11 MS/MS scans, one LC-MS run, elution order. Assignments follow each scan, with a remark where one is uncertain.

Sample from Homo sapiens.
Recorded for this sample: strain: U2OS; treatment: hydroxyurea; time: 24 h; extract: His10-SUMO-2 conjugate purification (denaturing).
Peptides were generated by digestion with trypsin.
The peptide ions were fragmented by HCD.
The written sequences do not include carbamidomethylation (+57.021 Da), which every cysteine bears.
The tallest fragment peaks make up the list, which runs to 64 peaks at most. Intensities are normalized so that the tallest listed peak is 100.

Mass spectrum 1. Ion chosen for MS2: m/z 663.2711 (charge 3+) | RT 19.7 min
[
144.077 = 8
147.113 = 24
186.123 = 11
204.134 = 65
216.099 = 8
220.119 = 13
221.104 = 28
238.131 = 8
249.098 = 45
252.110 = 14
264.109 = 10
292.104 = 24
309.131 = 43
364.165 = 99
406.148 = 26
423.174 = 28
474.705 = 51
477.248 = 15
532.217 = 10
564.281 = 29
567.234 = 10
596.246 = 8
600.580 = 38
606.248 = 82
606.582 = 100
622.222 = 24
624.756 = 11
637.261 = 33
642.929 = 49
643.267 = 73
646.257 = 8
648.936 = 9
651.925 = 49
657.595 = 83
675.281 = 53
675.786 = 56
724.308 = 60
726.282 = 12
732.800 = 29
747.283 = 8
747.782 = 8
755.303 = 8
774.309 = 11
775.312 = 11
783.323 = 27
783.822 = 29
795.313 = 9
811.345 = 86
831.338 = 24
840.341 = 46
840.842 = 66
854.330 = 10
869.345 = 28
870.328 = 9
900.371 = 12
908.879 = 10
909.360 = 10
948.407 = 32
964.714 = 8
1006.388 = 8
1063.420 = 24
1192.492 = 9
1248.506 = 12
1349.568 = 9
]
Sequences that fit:
  [Carbamyl]-QHNTDTGGADHSCSICGK (99%)
Share of listed intensity explained: 74%
Fragment annotation:
| m/z | ion |
|---|---|
| 147.11 | y1 |
| 204.13 | y2 |
| 364.17 | y3 |
| 477.25 | y4 |
| 564.28 | y5 |
| 724.31 | y6 |
| 811.35 | y7 |
| 948.41 | y8 |
| 474.71 | y8^2 |
| 1063.42 | y9 |
| 532.22 | y9^2 |
| 596.25 | y11^2 |
| 1248.51 | y12 |
| 624.76 | y12^2 |
| 1349.57 | y13 |
| 675.28 | y13^2 |
| 732.80 | y14^2 |
| 783.32 | y15^2 |
| 840.34 | y16^2 |
| 908.88 | y17^2 |
| 606.25 | y17^3 |
| 309.13 | b2 |
| 423.17 | b3 |
| 854.33 | b8 |
| 186.12 | y2-H2O |
| 774.31 | y15-H2O^2 |
| 831.34 | y16-H2O^2 |
| 900.37 | y17-NH3^2 |
| 292.10 | b2-NH3 |
| 406.15 | b3-NH3 |
| 622.22 | b5-NH3 |
| 747.28 | b14-H2O^2 |
| 747.78 | b14-NH3^2 |
| 144.08 | a1 |
| 657.60 | prec-NH3^3 |
| 216.10 | int. NT |
| 252.11 | int. HN |
| 606.58 | y17^3+i |
| 675.79 | y13^2+i |
| 783.82 | y15^2+i |
| 840.84 | y16^2+i |

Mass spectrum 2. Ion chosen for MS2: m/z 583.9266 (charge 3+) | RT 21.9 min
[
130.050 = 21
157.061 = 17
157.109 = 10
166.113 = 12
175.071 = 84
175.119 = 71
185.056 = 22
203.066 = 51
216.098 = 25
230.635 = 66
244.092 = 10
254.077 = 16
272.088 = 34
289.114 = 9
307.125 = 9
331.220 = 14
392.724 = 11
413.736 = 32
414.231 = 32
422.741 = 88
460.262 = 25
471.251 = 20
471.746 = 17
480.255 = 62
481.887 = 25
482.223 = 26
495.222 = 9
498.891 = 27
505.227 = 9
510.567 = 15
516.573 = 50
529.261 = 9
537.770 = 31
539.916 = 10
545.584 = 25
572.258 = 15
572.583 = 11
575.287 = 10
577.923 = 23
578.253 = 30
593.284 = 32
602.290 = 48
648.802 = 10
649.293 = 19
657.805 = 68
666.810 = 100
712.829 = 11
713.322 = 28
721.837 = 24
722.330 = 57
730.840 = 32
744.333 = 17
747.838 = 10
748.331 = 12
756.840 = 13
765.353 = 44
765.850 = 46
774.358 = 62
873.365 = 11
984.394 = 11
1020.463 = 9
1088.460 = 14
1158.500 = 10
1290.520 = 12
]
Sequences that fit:
  DSSQEEDDIRDERR (99%)
Share of listed intensity explained: 76%
Fragment annotation:
| m/z | ion |
|---|---|
| 175.12 | y1 |
| 331.22 | y2 |
| 166.11 | y2^2 |
| 460.26 | y3 |
| 230.64 | y3^2 |
| 575.29 | y4 |
| 422.74 | y6^2 |
| 480.26 | y7^2 |
| 537.77 | y8^2 |
| 602.29 | y9^2 |
| 666.81 | y10^2 |
| 730.84 | y11^2 |
| 774.36 | y12^2 |
| 516.57 | y12^3 |
| 545.58 | y13^3 |
| 203.07 | b2 |
| 157.11 | y1-H2O |
| 413.74 | y6-H2O^2 |
| 414.23 | y6-NH3^2 |
| 471.25 | y7-H2O^2 |
| 471.75 | y7-NH3^2 |
| 593.28 | y9-H2O^2 |
| 657.81 | y10-H2O^2 |
| 721.84 | y11-H2O^2 |
| 722.33 | y11-NH3^2 |
| 765.35 | y12-H2O^2 |
| 765.85 | y12-NH3^2 |
| 185.06 | b2-H2O |
| 272.09 | b3-H2O |
| 175.07 | a2 |
| 577.92 | prec-H2O^3 |
| 578.25 | prec-NH3^3 |
| 216.10 | int. SQ |

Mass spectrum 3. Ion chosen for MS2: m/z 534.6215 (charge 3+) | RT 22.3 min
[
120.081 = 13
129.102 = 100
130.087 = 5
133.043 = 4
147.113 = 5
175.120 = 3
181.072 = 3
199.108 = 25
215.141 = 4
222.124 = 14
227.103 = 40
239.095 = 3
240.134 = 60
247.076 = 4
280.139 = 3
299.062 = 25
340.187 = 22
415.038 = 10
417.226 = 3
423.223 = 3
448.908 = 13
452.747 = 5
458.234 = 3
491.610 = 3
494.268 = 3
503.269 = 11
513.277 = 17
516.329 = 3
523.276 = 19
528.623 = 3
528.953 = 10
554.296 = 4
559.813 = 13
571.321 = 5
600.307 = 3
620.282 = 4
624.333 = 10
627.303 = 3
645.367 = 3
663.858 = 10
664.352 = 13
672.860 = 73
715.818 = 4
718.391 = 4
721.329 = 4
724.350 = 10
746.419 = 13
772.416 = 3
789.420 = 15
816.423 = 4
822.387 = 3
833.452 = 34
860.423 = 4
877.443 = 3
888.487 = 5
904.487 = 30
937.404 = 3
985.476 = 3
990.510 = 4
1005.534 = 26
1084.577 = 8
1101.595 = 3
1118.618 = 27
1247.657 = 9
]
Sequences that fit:
  EKPELTASTERVNK (99%)
Share of listed intensity explained: 71%
Fragment annotation:
| m/z | ion |
|---|---|
| 147.11 | y1 |
| 516.33 | y4 |
| 645.37 | y5 |
| 746.42 | y6 |
| 833.45 | y7 |
| 417.23 | y7^2 |
| 904.49 | y8 |
| 452.75 | y8^2 |
| 1005.53 | y9 |
| 503.27 | y9^2 |
| 1118.62 | y10 |
| 559.81 | y10^2 |
| 1247.66 | y11 |
| 624.33 | y11^2 |
| 672.86 | y12^2 |
| 448.91 | y12^3 |
| 491.61 | y13^3 |
| 129.10 | y1-H2O |
| 130.09 | y1-NH3 |
| 816.42 | y7-NH3 |
| 494.27 | y9-H2O^2 |
| 1101.60 | y10-NH3 |
| 663.86 | y12-H2O^2 |
| 664.35 | y12-NH3^2 |
| 240.13 | b2-H2O |
| 528.62 | prec-H2O^3 |
| 199.11 | int. PE-CO |
| 215.14 | int. LT |
| 227.10 | int. PE |
| 340.19 | int. PEL |
Probably mixed in: KTNNIFCSNPNHR, 3+, precursor 534.59. Ions: y1 175.12, b4 458.23, y4 523.28, b5 571.32, b6 718.39, y6 724.35

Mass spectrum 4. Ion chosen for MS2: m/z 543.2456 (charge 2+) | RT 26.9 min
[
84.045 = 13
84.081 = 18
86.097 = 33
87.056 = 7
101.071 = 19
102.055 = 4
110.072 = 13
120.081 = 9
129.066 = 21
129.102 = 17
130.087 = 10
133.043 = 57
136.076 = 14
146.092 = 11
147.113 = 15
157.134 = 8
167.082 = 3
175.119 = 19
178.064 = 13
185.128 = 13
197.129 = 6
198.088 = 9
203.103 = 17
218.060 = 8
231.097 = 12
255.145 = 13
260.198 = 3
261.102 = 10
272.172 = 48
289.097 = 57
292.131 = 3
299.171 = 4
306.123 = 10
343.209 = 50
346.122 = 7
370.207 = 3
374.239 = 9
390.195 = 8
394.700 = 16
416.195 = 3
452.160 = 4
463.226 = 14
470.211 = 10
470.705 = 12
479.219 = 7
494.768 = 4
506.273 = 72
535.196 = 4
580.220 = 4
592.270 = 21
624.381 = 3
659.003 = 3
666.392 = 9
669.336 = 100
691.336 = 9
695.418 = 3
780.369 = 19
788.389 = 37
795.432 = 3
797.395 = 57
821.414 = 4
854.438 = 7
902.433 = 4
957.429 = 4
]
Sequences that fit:
  AGCQYYAPR (99%)
Share of listed intensity explained: 59%
Fragment annotation:
| m/z | ion |
|---|---|
| 175.12 | y1 |
| 272.17 | y2 |
| 343.21 | y3 |
| 506.27 | y4 |
| 669.34 | y5 |
| 797.40 | y6 |
| 957.43 | y7 |
| 479.22 | y7^2 |
| 129.07 | b2 |
| 289.10 | b3 |
| 580.22 | b5 |
| 255.15 | y2-NH3 |
| 780.37 | y6-NH3 |
| 470.71 | y7-NH3^2 |
| 101.07 | a2 |
| 261.10 | a3 |
| 218.06 | int. GC |
| 292.13 | int. QY |
| 452.16 | int. CQY |
| 84.05 | Imm-Q-NH3 |
| 133.04 | Imm-C(cam) |
| 136.08 | Imm-Y |

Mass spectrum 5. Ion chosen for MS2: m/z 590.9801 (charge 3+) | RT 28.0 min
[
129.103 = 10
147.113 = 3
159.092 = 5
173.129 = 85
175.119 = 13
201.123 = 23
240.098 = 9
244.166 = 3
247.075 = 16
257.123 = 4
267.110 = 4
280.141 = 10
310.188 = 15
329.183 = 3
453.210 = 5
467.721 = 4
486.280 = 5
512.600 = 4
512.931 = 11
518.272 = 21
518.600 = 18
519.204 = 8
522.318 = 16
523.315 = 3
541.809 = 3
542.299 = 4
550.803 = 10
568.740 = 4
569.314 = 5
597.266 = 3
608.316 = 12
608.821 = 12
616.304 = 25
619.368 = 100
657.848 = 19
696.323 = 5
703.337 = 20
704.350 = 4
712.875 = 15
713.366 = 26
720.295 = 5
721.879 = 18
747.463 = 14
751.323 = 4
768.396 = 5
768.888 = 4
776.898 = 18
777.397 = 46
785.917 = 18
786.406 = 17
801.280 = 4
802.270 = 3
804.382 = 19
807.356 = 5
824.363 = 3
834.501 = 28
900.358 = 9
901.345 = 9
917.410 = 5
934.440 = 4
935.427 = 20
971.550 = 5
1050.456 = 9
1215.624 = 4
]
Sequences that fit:
  SLQQVDEHSKPPHLR (99%)
Share of listed intensity explained: 64%
Fragment annotation:
| m/z | ion |
|---|---|
| 175.12 | y1 |
| 522.32 | y4 |
| 619.37 | y5 |
| 310.19 | y5^2 |
| 747.46 | y6 |
| 834.50 | y7 |
| 971.55 | y8 |
| 486.28 | y8^2 |
| 550.80 | y9^2 |
| 1215.62 | y10 |
| 608.32 | y10^2 |
| 657.85 | y11^2 |
| 721.88 | y12^2 |
| 785.92 | y13^2 |
| 201.12 | b2 |
| 329.18 | b3 |
| 712.88 | y12-H2O^2 |
| 713.37 | y12-NH3^2 |
| 776.90 | y13-H2O^2 |
| 777.40 | y13-NH3^2 |
| 616.30 | b11-H2O^2 |
| 173.13 | a2 |
| 257.12 | int. QQ |
| 267.11 | int. EH |
| 608.82 | y10^2+i |

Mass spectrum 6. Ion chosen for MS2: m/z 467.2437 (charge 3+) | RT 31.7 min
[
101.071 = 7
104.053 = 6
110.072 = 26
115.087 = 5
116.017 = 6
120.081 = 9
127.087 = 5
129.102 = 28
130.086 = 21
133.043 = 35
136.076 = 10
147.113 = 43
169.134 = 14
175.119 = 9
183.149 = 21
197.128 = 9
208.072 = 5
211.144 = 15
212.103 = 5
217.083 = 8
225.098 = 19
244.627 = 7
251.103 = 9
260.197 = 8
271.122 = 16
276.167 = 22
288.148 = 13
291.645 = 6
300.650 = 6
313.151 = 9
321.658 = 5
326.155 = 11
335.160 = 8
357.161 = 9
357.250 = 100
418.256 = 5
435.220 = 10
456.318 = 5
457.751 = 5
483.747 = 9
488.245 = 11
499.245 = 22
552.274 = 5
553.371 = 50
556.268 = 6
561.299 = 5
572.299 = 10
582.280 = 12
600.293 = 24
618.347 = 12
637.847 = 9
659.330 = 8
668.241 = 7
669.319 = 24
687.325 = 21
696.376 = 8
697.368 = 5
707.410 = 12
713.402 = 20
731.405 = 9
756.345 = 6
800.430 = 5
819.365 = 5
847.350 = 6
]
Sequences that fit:
  MRPNTSCPVPIK (99%)
Share of listed intensity explained: 68%
Fragment annotation:
| m/z | ion |
|---|---|
| 147.11 | y1 |
| 260.20 | y2 |
| 357.25 | y3 |
| 456.32 | y4 |
| 553.37 | y5 |
| 713.40 | y6 |
| 800.43 | y7 |
| 288.15 | b2 |
| 499.25 | b4 |
| 600.29 | b5 |
| 300.65 | b5^2 |
| 687.33 | b6 |
| 847.35 | b7 |
| 129.10 | y1-H2O |
| 130.09 | y1-NH3 |
| 696.38 | y6-NH3 |
| 271.12 | b2-NH3 |
| 582.28 | b5-H2O |
| 291.65 | b5-H2O^2 |
| 669.32 | b6-H2O |
| 335.16 | b6-H2O^2 |
| 572.30 | a5 |
| 659.33 | a6 |
| 819.37 | a7 |
| 169.13 | int. PV-CO |
| 183.15 | int. PI-CO |
| 197.13 | int. PV |
| 211.14 | int. PI |
| 212.10 | int. PN |
| 313.15 | int. PNT |
| 357.16 | int. CPV |
| 104.05 | Imm-M |
| 133.04 | Imm-C(cam) |

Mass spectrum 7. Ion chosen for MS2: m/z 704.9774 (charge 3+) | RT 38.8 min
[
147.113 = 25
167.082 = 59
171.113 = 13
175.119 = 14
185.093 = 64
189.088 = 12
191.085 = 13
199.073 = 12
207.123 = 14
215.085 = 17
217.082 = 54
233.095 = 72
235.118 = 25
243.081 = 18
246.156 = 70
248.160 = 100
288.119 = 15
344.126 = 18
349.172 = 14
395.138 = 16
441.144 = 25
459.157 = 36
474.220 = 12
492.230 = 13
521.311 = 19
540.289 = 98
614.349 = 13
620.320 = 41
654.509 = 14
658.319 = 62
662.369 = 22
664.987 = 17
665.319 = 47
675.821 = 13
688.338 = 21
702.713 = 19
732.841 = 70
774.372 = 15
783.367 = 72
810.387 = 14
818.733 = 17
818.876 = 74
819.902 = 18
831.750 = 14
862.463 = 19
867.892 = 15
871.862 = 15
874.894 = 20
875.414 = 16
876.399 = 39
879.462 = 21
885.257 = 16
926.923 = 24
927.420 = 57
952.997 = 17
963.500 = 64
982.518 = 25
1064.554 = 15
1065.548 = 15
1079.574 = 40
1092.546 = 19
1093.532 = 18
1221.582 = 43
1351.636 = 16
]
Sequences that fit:
  EMTDATNEEETEIKEDTK (99%)
Share of listed intensity explained: 47%
Fragment annotation:
| m/z | ion |
|---|---|
| 147.11 | y1 |
| 248.16 | y2 |
| 492.23 | y4 |
| 620.32 | y5 |
| 862.46 | y7 |
| 963.50 | y8 |
| 1092.55 | y9 |
| 1221.58 | y10 |
| 675.82 | y11^2 |
| 732.84 | y12^2 |
| 783.37 | y13^2 |
| 818.88 | y14^2 |
| 876.40 | y15^2 |
| 926.92 | y16^2 |
| 474.22 | y4-H2O |
| 774.37 | y13-H2O^2 |
| 867.89 | y15-NH3^2 |
| 243.08 | b2-H2O |
| 344.13 | b3-H2O |
| 459.16 | b4-H2O |
| 233.10 | a2 |
| 189.09 | int. TD-CO |
| 199.07 | int. TD-H2O |
| 217.08 | int. TD |
| 288.12 | int. TDA |

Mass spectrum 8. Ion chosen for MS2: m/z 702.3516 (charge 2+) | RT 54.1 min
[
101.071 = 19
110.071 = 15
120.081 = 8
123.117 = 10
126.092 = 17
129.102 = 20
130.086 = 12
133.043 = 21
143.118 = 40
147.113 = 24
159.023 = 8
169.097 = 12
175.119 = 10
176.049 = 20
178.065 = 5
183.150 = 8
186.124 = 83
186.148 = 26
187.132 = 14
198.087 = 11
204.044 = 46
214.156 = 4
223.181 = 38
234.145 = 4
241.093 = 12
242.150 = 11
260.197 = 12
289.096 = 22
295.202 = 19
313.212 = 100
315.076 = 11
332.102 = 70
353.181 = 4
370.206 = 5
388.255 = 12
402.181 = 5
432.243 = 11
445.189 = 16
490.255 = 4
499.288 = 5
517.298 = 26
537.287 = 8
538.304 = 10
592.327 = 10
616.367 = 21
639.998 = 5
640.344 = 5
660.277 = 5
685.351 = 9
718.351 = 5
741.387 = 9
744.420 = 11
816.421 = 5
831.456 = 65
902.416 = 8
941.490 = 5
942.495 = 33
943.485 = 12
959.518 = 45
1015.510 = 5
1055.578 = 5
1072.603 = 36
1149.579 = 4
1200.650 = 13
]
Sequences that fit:
  [Carbamyl]-CQLQSQVEQLK (99%)
Share of listed intensity explained: 49%
Fragment annotation:
| m/z | ion |
|---|---|
| 147.11 | y1 |
| 260.20 | y2 |
| 388.26 | y3 |
| 517.30 | y4 |
| 616.37 | y5 |
| 744.42 | y6 |
| 831.46 | y7 |
| 959.52 | y8 |
| 1072.60 | y9 |
| 1200.65 | y10 |
| 204.04 | b1 |
| 332.10 | b2 |
| 445.19 | b3 |
| 660.28 | b5 |
| 129.10 | y1-H2O |
| 130.09 | y1-NH3 |
| 499.29 | y4-H2O |
| 942.50 | y8-NH3 |
| 1055.58 | y9-NH3 |
| 315.08 | b2-NH3 |
| 176.05 | a1 |
| 214.16 | int. QL-CO |
| 242.15 | int. QL |
| 370.21 | int. QLQ |
| 101.07 | Imm-Q |
| 133.04 | Imm-C(cam) |

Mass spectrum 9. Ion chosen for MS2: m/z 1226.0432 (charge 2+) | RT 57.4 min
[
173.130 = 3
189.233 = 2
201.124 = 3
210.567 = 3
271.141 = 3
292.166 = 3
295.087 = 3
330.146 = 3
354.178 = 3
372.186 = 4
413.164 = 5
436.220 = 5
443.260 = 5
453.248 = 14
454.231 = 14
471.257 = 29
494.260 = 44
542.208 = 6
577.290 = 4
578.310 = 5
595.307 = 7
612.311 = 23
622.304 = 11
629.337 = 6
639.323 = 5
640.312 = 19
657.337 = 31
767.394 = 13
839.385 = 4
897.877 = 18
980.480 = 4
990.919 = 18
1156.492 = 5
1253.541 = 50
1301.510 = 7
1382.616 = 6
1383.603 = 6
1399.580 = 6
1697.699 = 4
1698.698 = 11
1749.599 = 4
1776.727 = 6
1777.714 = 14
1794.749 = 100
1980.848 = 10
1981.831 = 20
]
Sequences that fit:
  SLGNVWPGEEEPCNDATTPSYK (99%)
Share of listed intensity explained: 78%
Fragment annotation:
| m/z | ion |
|---|---|
| 494.26 | y4 |
| 595.31 | y5 |
| 767.39 | y7 |
| 1156.49 | y10 |
| 1253.54 | y11 |
| 1697.70 | y15 |
| 1794.75 | y16 |
| 897.88 | y16^2 |
| 1980.85 | y17 |
| 990.92 | y17^2 |
| 201.12 | b2 |
| 372.19 | b4 |
| 471.26 | b5 |
| 657.34 | b6 |
| 292.17 | y2-H2O |
| 577.29 | y5-H2O |
| 1776.73 | y16-H2O |
| 1777.71 | y16-NH3 |
| 354.18 | b4-H2O |
| 453.25 | b5-H2O |
| 454.23 | b5-NH3 |
| 639.32 | b6-H2O |
| 640.31 | b6-NH3 |
| 173.13 | a2 |
| 443.26 | a5 |
| 629.34 | a6 |
| 271.14 | int. GNV |
| 413.16 | int. PGEE |
| 542.21 | int. PGEEE |

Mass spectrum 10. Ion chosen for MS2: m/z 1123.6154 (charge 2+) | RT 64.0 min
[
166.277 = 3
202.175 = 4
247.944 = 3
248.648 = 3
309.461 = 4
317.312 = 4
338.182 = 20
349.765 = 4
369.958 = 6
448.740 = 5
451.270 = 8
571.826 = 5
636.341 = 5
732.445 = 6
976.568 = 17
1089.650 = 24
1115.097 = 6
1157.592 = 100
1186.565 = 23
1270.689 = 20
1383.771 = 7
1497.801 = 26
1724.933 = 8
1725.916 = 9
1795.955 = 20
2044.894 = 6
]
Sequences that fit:
  TVHLANLNLLPQGAQATSELR (90%)
Share of listed intensity explained: 78%
Fragment annotation:
| m/z | ion |
|---|---|
| 1157.59 | y11 |
| 1270.69 | y12 |
| 1383.77 | y13 |
| 1497.80 | y14 |
| 1724.93 | y16 |
| 1795.96 | y17 |
| 338.18 | b3 |
| 451.27 | b4 |
| 636.34 | b6 |
| 976.57 | b9 |
| 1089.65 | b10 |
| 1725.92 | b17-NH3 |
| 1115.10 | prec-NH3^2 |

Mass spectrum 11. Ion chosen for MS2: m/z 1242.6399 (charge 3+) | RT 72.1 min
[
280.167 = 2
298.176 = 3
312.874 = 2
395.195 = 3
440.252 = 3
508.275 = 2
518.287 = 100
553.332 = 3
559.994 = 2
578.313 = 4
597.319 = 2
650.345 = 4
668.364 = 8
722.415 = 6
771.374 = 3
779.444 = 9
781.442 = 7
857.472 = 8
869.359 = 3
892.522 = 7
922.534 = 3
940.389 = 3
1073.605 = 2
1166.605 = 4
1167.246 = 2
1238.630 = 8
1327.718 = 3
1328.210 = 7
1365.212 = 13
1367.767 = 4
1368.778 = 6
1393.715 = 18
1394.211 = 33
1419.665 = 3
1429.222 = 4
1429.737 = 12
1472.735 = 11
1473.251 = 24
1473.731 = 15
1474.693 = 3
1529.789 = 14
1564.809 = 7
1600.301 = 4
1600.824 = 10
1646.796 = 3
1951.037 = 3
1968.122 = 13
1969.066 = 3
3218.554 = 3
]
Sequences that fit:
  DLPSLAALSAGPGVGLCEEHGSPAAPQHLLGPGPVAGPK with an M+1 precursor (65%)
  DLPSLAALSAGPGVGLCEEHGSPAAPQ[Deamidated]HLLGPGPVAGPK (25%)
Fragment annotation (top candidate):
| m/z | ion |
|---|---|
| 722.42 | y8 |
| 779.44 | y9 |
| 892.52 | y10 |
| 1367.77 | y14 |
| 1238.63 | y25^2 |
| 1365.21 | y28^2 |
| 1393.72 | y29^2 |
| 1429.22 | y30^2 |
| 1472.74 | y31^2 |
| 1564.81 | y33^2 |
| 1600.30 | y34^2 |
| 597.32 | b6 |
| 668.36 | b7 |
| 781.44 | b8 |
| 1473.73 | b30^2 |
| 395.20 | b4-H2O |
| 508.28 | b5-H2O |
| 650.35 | b7-H2O |
| 298.18 | a3 |
| 440.25 | int. PSLAA |
| 553.33 | int. PSLAAL |
| 1368.78 | y14+i |
| 1394.21 | y29^2+i |